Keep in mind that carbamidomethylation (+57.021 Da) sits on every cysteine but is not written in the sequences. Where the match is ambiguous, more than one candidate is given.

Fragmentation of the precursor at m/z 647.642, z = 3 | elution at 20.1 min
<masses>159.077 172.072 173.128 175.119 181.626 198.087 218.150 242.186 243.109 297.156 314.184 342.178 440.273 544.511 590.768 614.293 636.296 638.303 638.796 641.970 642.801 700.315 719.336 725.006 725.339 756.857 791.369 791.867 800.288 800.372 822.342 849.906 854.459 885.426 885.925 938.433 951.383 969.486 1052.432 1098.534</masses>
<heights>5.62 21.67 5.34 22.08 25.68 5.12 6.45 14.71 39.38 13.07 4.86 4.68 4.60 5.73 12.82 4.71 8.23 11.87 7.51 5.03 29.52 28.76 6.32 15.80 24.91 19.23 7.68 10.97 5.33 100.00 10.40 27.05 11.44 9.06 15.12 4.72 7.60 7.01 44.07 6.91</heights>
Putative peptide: GNAVSIDGEEDSGGNVHKR
How sure: 99%
Alternatives: nothing close
Modifications: none | Explained intensity: 61% | Backbone bonds with an ion: 12 of 18 | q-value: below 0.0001 | Precursor neutral mass: 1939.904 Da
Peaks accounted for:
b2	172.072
y1	175.119
b3	243.109
a4	314.184
b4	342.178
y3	440.273
y11++	614.293
p-NH3+++	641.970
y12++	642.801
y13++	700.315
y14++	756.857
y15-H2O++	791.369
y15-H2O++ M+1	791.867
y15++	800.372
y16++	849.906
y8	854.459
y17++	885.426
y17++ M+1	885.925
y9	969.486
y10	1098.534

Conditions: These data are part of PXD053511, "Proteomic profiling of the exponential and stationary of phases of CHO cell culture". The analysed material came from Cricetulus griseus. Conditions of this sample: strain: CHO-K1GS (non-antibody producing); material: cell pellet; medium: CD FortiCHO with 4 mM L-glutamine; treatment: cycloheximide before harvest; dose: 100 µg/ml for 5 min; time: 96 h (exponential phase). The digestion used trypsin. Instrument and fragmentation method: Orbitrap Eclipse, HCD.